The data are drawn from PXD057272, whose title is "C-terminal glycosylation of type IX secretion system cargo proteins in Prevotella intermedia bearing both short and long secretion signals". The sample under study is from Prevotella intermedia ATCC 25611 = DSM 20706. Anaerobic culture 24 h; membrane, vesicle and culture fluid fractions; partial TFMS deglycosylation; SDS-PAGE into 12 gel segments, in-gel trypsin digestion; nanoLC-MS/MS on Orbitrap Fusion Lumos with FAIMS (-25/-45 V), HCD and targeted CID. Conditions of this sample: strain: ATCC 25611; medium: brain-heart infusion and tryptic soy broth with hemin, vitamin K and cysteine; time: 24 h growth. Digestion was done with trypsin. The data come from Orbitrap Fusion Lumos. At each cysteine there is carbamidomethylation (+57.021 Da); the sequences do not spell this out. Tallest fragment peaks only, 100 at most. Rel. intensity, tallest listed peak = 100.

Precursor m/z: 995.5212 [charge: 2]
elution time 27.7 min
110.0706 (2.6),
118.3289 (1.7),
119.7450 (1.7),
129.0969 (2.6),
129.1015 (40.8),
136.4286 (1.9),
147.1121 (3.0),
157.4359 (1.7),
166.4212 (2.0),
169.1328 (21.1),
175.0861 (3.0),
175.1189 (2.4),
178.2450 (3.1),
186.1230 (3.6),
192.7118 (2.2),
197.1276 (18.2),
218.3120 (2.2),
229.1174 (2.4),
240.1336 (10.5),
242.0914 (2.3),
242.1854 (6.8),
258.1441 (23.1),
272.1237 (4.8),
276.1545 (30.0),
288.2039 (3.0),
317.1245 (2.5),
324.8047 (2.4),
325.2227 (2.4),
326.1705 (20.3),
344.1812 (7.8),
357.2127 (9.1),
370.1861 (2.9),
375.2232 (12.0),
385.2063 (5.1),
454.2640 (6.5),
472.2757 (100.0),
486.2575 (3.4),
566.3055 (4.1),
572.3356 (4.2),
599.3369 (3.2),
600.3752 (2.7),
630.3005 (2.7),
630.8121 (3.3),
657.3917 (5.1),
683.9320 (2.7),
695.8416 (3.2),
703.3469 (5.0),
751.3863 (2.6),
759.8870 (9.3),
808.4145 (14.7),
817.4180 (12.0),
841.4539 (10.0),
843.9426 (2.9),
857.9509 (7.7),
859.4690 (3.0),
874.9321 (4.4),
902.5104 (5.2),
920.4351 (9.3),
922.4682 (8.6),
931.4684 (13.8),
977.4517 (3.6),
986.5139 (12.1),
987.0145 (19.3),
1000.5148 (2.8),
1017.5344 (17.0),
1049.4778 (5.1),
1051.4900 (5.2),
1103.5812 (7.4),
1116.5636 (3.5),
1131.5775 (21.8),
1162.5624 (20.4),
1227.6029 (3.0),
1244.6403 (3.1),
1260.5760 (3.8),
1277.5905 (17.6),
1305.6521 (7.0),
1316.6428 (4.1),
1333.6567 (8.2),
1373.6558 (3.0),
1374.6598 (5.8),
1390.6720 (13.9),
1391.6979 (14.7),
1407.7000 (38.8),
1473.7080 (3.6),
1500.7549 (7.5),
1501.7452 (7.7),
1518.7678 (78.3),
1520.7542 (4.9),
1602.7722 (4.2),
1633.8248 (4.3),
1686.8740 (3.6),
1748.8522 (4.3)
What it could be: {"LKDLEFRDNW[Oxidation]GKPVEK": 0.75, "KLDLEFRDNW[Oxidation]GKPVEK": 0.15}
Labelled peaks, taking the likeliest candidate:
y1-H2O: 129.10
y1: 147.11
PV-CO internal: 169.13
GK internal: 186.12
PV internal: 197.13
DL internal: 229.12
b2: 242.19
y2-H2O: 258.14
y2: 276.15
NW[Oxidation] internal: 317.12
KPV internal: 325.22
PVE internal: 326.17
b3: 357.21
y3: 375.22
y4-H2O: 454.26
y4: 472.28
KDLE internal: 486.26
b5: 599.34
y5: 600.38
y6: 657.39
b11^2: 695.84
b12^2: 759.89
b13^2: 808.41
y13^2: 817.42
y7-H2O: 841.45
b14^2: 857.95
y7: 859.47
y14^2: 874.93
b7: 902.51
b15^2: 922.47
prec-H2O^2: 986.51
prec-NH3^2: 987.01
b8-NH3: 1000.51
b8: 1017.53
a9: 1103.58
b9: 1131.58
y10-NH3: 1227.60
y10: 1244.64
a10: 1305.65
b10: 1333.66
b11-NH3: 1373.66
b11: 1390.67
y11: 1391.70
b12-H2O: 1500.75
b12-NH3: 1501.75
b12: 1518.77
y12: 1520.75
y13: 1633.82
y14: 1748.85